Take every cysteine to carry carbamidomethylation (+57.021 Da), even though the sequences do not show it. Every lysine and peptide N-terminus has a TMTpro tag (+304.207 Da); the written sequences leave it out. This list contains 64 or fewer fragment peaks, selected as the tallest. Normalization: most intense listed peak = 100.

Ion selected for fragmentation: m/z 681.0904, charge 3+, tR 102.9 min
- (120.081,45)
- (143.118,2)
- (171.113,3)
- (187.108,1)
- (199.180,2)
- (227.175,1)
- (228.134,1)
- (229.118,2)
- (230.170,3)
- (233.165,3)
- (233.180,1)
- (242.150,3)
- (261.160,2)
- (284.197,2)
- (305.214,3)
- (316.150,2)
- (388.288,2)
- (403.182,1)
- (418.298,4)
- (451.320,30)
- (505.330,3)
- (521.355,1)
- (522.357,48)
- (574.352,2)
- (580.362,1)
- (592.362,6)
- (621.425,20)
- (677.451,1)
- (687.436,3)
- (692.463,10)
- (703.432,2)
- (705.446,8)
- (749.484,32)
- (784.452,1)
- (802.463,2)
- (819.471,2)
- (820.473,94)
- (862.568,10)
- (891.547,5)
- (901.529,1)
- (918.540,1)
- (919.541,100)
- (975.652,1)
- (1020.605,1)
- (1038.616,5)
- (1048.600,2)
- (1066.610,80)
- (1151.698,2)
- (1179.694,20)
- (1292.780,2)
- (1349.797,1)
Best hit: LSSLDVFIIGAVAK 99%
Monoisotopic mass: 2040.2480 Da
Annotation: 451.320 is y1 | 522.357 is y2 | 621.425 is y3 | 692.463 is y4 | 749.484 is y5 | 862.568 is y6 | 975.652 is y7 | 418.298 is b1 | 505.330 is b2 | 592.362 is b3 | 705.446 is b4 | 820.473 is b5 | 919.541 is b6 | 1066.610 is b7 | 1179.694 is b8 | 1292.780 is b9 | 1349.797 is b10 | 574.352 is b3-18 | 687.436 is b4-18 | 802.463 is b5-18 | 901.529 is b6-18 | 1048.600 is b7-18 | 677.451 is a4 | 891.547 is a6 | 1038.616 is a7 | 1151.698 is a8 | 143.118 is internal IG-28 | 171.113 is internal IG | 199.180 is internal II-28 | 227.175 is internal II | 228.134 is internal GAV | 229.118 is internal LD | 233.165 is internal FI-28 | 242.150 is internal IGA | 261.160 is internal FI | 284.197 is internal IIG | 316.150 is internal SLD | 403.182 is internal SSLD | 120.081 is imm F | 305.214 is cleaved tag

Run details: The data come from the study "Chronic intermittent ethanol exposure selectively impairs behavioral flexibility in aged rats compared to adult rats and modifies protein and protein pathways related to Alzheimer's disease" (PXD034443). organism=Rattus norvegicus. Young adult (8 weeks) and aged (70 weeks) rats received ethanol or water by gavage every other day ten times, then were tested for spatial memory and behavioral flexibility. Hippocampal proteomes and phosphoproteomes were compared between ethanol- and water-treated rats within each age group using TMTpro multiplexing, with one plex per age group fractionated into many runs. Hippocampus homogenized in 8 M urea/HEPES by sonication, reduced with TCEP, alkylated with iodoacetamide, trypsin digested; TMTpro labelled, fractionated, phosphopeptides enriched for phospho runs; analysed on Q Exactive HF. Experimental condition: material: hippocampus; time: young adult (8 weeks old at start); tmt mix: ethanol gavage and water gavage rats; fraction: 22. Proteolytic enzyme: trypsin. Instrument used: Q Exactive HF.